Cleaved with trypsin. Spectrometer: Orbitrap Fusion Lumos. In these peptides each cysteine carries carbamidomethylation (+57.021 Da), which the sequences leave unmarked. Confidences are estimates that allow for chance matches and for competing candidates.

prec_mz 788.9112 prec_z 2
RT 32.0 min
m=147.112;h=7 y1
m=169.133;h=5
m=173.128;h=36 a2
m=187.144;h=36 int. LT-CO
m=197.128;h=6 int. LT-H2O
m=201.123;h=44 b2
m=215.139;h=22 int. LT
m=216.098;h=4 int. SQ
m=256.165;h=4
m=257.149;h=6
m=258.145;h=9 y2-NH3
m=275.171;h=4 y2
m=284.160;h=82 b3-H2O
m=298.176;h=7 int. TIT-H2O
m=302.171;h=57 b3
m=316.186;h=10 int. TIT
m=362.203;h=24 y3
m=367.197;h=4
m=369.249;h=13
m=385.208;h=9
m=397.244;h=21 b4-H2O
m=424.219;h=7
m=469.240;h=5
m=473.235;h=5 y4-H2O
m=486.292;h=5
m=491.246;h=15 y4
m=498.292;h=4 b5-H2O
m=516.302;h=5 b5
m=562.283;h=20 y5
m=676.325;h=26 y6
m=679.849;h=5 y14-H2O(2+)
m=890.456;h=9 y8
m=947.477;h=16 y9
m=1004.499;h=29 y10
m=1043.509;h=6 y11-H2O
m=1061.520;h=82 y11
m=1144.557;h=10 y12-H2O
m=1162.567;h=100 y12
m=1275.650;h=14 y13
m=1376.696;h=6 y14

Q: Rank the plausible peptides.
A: SLTITGGGTLNAESQK (prob. 99%)

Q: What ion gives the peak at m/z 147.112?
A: Peak m/z 147.112 -> y1: the last residue (K), charge 1+.